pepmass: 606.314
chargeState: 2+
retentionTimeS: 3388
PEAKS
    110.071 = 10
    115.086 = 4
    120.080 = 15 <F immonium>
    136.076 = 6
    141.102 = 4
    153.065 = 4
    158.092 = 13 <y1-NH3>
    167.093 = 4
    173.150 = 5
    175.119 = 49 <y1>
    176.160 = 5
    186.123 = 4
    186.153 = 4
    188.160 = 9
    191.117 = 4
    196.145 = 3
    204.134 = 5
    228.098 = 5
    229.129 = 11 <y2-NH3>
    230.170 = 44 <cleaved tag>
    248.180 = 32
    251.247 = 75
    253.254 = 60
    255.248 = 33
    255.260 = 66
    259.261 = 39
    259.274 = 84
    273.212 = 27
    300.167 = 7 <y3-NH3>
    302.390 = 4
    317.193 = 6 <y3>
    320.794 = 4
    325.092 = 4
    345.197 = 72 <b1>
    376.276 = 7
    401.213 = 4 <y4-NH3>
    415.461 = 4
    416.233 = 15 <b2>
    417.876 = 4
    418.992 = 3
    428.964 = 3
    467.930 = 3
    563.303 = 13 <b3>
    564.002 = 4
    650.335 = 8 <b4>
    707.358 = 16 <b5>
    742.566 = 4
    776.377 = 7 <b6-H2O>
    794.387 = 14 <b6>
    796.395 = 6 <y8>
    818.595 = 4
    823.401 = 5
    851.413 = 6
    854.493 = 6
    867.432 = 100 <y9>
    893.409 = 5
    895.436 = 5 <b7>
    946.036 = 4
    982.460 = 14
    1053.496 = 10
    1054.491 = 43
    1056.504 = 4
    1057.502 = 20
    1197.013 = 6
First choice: (tmt)-N(deam)AFSGSTAAR
Estimated probability: 0.99
Lower-ranked matches: none close
Modified residues: a TMT 6/10/11-plex tag on the N-terminus and deamidation on N1; Formula: C48[13C]4H83N14[15N]O18; Calculated monoisotopic mass: 1210.6145 Da; Backbone bonds with an ion: 8 of 9; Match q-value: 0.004; Taxon: Mytilus galloprovincialis; Order not fixed by the main ion series: none

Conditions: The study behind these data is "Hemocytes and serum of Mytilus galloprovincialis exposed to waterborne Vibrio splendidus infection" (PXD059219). Sample: Mytilus galloprovincialis. Sample details: run type: fraction series; material: hemocytes; tmt mix: 5 control and 5 Vibrio splendidus infected pools; fraction: high pH fraction 3. Digestion of the proteins employed trypsin. The instrument in this experiment was LTQ Orbitrap Elite.